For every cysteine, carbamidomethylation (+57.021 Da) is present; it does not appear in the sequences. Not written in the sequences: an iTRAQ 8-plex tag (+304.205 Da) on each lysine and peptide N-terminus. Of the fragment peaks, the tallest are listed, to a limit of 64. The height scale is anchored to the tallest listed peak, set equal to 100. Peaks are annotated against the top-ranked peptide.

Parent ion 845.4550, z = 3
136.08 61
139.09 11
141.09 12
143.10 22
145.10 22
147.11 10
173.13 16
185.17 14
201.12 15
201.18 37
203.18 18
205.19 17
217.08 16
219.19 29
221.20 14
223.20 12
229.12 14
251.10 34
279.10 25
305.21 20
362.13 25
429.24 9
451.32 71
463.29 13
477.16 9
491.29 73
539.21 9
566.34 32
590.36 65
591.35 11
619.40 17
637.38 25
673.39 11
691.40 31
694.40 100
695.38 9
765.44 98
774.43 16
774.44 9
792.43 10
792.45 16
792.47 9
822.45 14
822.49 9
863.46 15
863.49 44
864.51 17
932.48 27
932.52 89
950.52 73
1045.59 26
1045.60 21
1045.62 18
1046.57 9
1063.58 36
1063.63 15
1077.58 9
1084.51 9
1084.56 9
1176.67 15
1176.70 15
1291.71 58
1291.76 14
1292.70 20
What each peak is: y1 at 451.32; y2 at 566.34; y3 at 637.38; y4 at 694.40; y5 at 765.44; y6 at 864.51; b1 at 491.29; b2 at 590.36; b3 at 691.40; b4 at 792.45; b5 at 863.49; b6 at 950.52; b9 at 1291.71; b3-H2O at 673.39; b4-H2O at 774.44; b6-H2O at 932.52; b7-H2O at 1045.60; a1 at 463.29; int(VT-CO) at 173.13; int(VT) at 201.12; int(DT) at 217.08; int(LD) at 229.12; int(DY-CO) at 251.10; int(DY) at 279.10; Imm-Y at 136.08; cleaved tag at 305.21
Peptide matches:
1. WVTTASLLDYDTVAGADK	99%
Calculated mass: 2533.3525 Da
Protein match: Splicing factor 3B subunit 3 (SF3B3, M3WBJ5)
Location: 1032-1049
Stretches of unproven order: L7-D9, Y10-T12

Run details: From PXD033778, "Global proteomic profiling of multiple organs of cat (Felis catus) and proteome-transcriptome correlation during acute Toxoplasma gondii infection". The specimen is from Felis catus. Enzyme used for proteolysis: trypsin. The spectra were recorded on TripleTOF 5600.